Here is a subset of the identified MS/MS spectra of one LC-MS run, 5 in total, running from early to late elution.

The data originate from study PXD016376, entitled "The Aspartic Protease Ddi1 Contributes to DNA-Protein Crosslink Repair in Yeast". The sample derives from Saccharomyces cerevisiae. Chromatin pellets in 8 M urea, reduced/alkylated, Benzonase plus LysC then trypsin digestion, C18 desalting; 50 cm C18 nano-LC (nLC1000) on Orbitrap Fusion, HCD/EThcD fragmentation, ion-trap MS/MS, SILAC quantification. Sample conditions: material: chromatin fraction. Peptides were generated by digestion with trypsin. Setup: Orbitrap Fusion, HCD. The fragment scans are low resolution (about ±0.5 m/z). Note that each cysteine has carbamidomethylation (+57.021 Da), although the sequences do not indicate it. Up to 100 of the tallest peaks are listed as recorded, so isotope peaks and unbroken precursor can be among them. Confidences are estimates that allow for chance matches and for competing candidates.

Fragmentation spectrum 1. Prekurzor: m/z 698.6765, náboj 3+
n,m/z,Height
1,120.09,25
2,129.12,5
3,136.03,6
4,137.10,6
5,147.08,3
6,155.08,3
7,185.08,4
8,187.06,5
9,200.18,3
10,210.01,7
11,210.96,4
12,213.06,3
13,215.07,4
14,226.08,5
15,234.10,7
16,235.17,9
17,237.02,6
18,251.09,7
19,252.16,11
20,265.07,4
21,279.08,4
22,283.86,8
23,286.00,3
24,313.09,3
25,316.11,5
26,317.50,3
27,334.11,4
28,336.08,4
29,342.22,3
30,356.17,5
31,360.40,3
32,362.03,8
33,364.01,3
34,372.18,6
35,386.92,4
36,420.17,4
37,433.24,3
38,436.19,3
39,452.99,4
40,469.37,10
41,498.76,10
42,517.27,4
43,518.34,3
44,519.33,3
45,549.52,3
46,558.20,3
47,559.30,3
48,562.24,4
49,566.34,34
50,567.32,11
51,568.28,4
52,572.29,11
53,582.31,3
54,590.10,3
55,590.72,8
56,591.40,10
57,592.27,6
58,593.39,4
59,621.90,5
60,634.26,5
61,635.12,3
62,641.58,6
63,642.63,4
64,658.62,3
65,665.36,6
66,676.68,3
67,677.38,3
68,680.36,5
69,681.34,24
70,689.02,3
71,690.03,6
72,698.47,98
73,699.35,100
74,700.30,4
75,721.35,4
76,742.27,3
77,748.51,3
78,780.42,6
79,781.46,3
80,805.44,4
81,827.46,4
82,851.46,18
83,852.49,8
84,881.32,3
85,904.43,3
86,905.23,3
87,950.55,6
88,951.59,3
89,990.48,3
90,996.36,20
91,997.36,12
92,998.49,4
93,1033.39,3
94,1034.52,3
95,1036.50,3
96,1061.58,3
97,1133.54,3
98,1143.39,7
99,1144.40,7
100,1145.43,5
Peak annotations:
y1 +K	147.08
y3 +PK	372.18
y4 +P	469.37
y5 +P	566.34
y5^2	283.86
y6 +V	665.36
y7 +D	780.42
y8 +A	851.46
y9 +V	950.55
y10^2 +F	549.52
b3 +RAQ	356.17
b5 +YD	634.26
b7 +SC	881.32
b8 +D	996.36
b8^2	498.76
b9 +F	1143.39
b9^2	572.29
b10^2 +V	621.90
a2	200.18
imm. F	120.09
imm. Y	136.03
y5 iso1	567.32
y7 iso1	781.46
y8 iso1	852.49
y9 iso1	951.59
b8 iso1	997.36
Best candidate: RAQYDSCDFVADVPPPKK as its M+1 isotope 99%

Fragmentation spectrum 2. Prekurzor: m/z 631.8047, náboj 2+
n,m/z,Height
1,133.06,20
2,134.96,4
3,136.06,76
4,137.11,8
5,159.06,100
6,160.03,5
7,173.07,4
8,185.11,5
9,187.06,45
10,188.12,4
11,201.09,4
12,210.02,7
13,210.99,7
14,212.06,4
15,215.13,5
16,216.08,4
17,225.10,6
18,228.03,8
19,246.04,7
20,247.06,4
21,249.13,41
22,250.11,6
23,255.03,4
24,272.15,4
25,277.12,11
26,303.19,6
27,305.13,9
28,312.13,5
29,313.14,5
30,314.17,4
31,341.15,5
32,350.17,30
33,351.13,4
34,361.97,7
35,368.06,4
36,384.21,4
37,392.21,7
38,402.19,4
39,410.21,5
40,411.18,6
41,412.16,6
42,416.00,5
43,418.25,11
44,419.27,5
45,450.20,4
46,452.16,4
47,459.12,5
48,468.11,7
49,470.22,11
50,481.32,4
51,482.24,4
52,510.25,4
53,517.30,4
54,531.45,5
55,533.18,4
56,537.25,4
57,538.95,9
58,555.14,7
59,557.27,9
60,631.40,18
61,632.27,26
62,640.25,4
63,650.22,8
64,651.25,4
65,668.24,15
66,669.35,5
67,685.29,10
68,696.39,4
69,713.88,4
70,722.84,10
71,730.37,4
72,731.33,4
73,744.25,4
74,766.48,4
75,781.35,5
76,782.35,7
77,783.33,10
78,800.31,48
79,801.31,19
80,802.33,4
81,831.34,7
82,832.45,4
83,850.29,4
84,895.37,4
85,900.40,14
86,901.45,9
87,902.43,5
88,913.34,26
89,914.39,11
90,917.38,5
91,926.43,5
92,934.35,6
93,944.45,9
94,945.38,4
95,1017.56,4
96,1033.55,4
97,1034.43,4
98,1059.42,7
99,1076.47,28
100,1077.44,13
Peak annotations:
y1 +N	133.06
y2 +L	246.04
y4 +HS	470.22
y5 +S	557.27
y6 +Q	685.29
y7 +D	800.31
y9 +YI	1076.47
y9^2	538.95
b2 +SV	187.06
b3 +Y	350.17
b9	1017.56
y2-H2O	228.03
y4-H2O	452.16
y6-NH3	668.24
y7-H2O	782.35
y7-NH3	783.33
y8-H2O	895.37
y9-NH3	1059.42
a2	159.06
y8 or b8-NH3	913.34
imm. Y	136.06
b3 iso1	351.13
y6-NH3 iso1	669.35
y7 iso1	801.31
y9 iso1	1077.44
Best candidate: SVYIDQSHSLN 99%

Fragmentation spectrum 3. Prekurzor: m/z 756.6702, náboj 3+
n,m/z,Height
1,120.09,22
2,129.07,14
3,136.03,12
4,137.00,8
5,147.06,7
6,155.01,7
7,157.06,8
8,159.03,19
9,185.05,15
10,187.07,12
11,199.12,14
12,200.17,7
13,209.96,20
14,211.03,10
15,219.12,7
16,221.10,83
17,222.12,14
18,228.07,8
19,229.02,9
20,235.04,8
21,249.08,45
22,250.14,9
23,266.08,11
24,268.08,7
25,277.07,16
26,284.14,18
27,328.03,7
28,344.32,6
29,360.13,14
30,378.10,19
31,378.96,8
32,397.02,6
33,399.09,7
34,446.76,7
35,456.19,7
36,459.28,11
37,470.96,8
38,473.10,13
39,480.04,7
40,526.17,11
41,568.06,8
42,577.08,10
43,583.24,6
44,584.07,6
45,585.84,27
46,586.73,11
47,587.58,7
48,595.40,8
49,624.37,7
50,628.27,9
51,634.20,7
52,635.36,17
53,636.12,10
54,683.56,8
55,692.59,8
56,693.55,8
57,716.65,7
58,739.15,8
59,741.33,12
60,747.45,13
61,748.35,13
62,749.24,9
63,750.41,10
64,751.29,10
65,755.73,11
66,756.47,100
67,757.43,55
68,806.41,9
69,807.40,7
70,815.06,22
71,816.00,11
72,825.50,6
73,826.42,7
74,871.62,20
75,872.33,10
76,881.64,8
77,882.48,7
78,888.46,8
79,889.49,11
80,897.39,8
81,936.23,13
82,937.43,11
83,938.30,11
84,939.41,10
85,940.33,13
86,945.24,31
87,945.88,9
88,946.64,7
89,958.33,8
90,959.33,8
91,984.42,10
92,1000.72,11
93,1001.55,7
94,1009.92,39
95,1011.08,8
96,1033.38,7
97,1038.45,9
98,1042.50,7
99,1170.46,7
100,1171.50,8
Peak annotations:
y1 +K	147.06
y2 +H	284.14
y3 +D	399.09
y8	958.33
y10 +PD	1170.46
y10^2	585.84
y11^2 +V	635.36
y14^2 +DED	815.06
y15^2 +L	871.62
y16^2 +F	945.24
y17^2 +E	1009.92
b2 +TF	249.08
b3 +E	378.10
y1-H2O	129.07
y7-H2O	825.50
b3-H2O	360.13
a2	221.10
imm. F	120.09
Best candidate: TFEFLDEDVPDDSSNRDHK as its M+2 isotope 99%

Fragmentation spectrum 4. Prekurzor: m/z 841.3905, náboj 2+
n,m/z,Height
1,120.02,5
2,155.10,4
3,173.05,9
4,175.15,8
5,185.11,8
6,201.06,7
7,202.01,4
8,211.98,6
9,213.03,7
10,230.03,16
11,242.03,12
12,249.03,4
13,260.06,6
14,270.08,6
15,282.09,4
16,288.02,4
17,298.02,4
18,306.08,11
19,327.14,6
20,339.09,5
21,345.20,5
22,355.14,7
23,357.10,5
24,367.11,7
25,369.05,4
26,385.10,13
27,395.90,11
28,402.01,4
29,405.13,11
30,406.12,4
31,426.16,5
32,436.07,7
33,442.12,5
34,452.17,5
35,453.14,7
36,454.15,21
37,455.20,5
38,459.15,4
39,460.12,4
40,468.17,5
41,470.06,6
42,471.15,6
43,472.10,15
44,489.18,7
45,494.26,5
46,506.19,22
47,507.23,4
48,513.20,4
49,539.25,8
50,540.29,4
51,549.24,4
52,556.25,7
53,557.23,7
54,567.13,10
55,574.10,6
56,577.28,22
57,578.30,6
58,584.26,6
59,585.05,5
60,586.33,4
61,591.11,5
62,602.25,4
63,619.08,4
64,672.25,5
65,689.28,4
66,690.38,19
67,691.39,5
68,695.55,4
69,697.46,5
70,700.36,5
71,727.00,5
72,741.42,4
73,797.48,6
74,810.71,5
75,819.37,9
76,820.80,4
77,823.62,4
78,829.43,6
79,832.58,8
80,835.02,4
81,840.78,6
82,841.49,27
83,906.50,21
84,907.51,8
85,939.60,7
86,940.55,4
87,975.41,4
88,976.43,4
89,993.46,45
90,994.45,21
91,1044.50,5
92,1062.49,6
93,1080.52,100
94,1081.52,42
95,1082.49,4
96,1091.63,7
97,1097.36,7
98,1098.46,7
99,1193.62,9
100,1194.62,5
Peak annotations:
y1 +R	175.15
y2 +M	306.08
y3 +V	405.13
y4 +T	506.19
y5 +A	577.28
y6 +L	690.38
y7 +E	819.37
y8 +S	906.50
y9 +S	993.46
y10 +S	1080.52
y11 +I	1193.62
b2 +DN	230.03
b3 +N[+0.9840]	345.20
b4 +G	402.01
b6 +SI	602.25
b7 +S	689.28
y10-H2O	1062.49
b2-H2O	211.98
b2-NH3	213.03
b3-H2O	327.14
b4-NH3	385.10
b5-NH3	472.10
b6-H2O	584.26
b7-NH3	672.25
p-H2O^2	832.58
y3 iso1	406.12
y4 iso1	507.23
y5 iso1	578.30
y6 iso1	691.39
y8 iso1	907.51
y9 iso1	994.45
y10 iso1	1081.52
y11 iso1	1194.62
Best candidate: DNN[+0.9840]GSISSSELATVMR 98%

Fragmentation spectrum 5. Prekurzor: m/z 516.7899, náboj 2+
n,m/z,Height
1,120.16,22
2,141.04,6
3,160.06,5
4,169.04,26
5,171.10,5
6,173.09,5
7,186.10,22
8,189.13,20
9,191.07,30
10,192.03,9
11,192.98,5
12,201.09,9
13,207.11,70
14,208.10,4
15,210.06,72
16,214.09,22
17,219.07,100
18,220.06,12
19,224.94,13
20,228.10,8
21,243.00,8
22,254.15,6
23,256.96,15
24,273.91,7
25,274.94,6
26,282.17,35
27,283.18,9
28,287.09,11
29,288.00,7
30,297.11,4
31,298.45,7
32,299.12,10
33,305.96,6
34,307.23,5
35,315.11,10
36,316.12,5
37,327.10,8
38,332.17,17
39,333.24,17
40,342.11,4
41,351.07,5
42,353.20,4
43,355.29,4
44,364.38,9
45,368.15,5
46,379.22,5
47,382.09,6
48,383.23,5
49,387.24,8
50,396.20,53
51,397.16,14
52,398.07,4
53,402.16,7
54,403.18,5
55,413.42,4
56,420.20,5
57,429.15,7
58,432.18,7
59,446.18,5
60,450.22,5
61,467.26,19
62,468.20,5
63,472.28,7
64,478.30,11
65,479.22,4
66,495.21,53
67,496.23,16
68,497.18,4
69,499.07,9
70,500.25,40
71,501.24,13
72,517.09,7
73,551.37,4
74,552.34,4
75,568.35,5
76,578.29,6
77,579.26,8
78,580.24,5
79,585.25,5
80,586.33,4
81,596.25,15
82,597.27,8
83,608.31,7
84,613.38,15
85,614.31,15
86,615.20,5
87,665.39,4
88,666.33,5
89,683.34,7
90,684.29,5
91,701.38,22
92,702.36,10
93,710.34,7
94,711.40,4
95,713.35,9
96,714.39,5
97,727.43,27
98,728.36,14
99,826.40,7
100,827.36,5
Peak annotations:
y2 +TS	207.11
y4 +NV	420.20
y7 +PAI	701.38
b2 +FA	219.07
b3 +I	332.17
b4 +P	429.15
b5 +A	500.25
b6 +I	613.38
b7 +N	727.43
b8 +V	826.40
y2-H2O	189.13
y4-H2O	402.16
y7-H2O	683.34
b2-H2O	201.09
b7-NH3	710.34
a2	191.07
b5 iso1	501.24
y7 iso1	702.36
b7-NH3 iso1	711.40
b7 iso1	728.36
b8 iso1	827.36
Best candidate: FAIPAINVTS 99%